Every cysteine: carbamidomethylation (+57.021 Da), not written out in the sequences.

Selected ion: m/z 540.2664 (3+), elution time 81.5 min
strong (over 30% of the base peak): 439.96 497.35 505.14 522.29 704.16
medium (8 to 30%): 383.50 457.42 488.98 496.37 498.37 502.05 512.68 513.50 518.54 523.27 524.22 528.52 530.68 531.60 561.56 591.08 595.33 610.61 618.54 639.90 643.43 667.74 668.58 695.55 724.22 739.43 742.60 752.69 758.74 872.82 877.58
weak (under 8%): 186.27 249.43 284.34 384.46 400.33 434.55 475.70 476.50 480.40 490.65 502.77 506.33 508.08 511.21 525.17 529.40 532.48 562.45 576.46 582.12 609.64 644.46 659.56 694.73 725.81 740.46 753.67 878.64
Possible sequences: no peptide assigned

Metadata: The biological source of the sample is Homo sapiens. The digesting enzyme was trypsin. MS/MS fragmentation: CID. Expect fragment mass errors of up to 0.5 m/z.